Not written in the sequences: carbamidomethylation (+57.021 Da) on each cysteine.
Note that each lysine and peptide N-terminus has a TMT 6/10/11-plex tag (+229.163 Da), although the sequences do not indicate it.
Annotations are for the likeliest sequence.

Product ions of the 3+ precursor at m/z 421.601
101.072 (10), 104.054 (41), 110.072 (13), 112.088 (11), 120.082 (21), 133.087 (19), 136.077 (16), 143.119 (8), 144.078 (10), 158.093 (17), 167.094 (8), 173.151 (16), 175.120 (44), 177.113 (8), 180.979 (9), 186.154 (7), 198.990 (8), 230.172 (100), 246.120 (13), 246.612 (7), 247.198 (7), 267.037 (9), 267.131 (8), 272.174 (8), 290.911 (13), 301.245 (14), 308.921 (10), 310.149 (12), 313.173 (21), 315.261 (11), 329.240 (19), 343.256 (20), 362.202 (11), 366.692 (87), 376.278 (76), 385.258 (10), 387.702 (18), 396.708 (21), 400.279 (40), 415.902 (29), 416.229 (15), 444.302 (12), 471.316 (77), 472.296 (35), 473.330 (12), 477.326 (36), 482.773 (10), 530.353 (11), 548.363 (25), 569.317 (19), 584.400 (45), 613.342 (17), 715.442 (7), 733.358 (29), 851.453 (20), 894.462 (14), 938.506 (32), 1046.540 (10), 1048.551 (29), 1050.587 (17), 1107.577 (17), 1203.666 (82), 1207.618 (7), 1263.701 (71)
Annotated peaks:
230.172 → cleaved tag
471.316 → b3
376.278 → y1
584.400 → b4
104.054 → immonium M
400.279 → b2
477.326 → y2
548.363 → y3
329.240 → b1
301.245 → a1
530.353 → y3-H2O
715.442 → b5
Ranking:
1) VAAIMATK (99%)
PTMs: only the fixed ones
Calculated monoisotopic mass: 1261.7834 Da
Neutral mass: 1261.781 Da
Order taken from the database: none

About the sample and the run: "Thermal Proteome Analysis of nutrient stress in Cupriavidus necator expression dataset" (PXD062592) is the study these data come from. The sample originates from Cupriavidus necator H16. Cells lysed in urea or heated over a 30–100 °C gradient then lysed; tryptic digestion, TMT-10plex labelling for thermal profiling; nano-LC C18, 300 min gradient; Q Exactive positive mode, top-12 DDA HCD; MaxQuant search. Cleavage enzyme: trypsin. What were the spectra measured on? Q Exactive. The peak lists were processed by MaxQuant, which moves fragments of known charge to their 1+ m/z.